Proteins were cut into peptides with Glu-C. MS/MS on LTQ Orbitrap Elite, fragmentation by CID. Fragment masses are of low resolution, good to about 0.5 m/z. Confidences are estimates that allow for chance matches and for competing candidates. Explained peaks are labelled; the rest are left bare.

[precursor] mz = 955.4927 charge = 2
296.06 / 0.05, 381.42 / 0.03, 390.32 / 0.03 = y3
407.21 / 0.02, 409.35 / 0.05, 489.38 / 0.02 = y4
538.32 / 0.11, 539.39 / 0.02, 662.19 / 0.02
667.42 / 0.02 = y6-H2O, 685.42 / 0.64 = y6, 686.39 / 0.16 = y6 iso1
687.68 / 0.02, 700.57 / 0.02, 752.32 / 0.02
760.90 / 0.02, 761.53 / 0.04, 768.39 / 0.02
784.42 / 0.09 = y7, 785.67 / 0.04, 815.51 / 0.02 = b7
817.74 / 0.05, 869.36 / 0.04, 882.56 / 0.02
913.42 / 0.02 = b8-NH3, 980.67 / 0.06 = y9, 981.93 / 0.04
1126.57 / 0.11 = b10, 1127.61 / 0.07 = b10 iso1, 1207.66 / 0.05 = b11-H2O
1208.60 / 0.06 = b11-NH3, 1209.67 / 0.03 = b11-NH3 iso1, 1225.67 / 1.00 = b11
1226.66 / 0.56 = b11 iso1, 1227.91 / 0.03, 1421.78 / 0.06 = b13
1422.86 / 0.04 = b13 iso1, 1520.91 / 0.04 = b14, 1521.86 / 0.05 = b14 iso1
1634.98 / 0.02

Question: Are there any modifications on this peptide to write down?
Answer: None.

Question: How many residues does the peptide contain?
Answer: It has 17 residues.

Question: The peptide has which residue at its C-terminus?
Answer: That is glutamate (E).

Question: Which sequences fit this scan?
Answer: NLETKNDDPVVPVVIEE
Probability correct: 99%